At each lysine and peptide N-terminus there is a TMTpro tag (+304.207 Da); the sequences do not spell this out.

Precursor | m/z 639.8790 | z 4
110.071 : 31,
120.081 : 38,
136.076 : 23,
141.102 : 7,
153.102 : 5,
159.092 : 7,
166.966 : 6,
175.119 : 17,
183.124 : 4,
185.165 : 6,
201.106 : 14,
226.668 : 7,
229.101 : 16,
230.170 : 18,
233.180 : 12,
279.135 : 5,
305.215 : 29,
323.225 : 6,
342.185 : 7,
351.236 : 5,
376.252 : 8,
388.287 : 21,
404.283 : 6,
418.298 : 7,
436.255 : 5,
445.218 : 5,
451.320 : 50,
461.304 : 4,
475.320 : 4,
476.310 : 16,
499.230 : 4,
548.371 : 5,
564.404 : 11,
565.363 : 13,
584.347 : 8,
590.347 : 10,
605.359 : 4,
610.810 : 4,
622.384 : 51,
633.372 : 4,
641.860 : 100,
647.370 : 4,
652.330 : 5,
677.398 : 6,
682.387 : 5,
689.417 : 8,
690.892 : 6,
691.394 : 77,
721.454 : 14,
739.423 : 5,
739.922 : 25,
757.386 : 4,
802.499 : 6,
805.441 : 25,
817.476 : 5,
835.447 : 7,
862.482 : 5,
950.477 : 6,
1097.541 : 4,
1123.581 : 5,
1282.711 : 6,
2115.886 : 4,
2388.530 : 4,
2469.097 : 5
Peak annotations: [(451.32, "y1 +K"), (565.36, "y2 +N"), (622.38, "y3 +G"), (721.45, "y4 +V"), (404.28, "b1 +V"), (476.31, "b3²⁺ +KD"), (584.35, "b5²⁺ +TD"), (1282.71, "b6 +D"), (641.86, "b6²⁺"), (691.39, "b7²⁺ +V"), (739.92, "b8²⁺ +P"), (805.44, "b9²⁺ +M"), (605.36, "y3-NH3"), (682.39, "b7-H2O²⁺"), (201.11, "internal PM-CO"), (229.10, "internal PM"), (342.19, "internal PMI"), (305.22, "cleaved tag")]
Top hit: VKDTDDVPMILVGNK
Confidence: 0.99
Theoretical neutral mass: 2555.4814 Da
Error: +2.1 ppm
Explained intensity: 55%
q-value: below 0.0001
Order not fixed by the main ion series: K2-D3, T4-D5

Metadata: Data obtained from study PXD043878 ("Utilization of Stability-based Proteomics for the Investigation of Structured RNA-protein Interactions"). Organism: Homo sapiens. Sample conditions: strain: LNCaP; material: nuclear lysate. Protein digestion was performed with trypsin. Spectra from Orbitrap Exploris 480, fragmentation method HCD.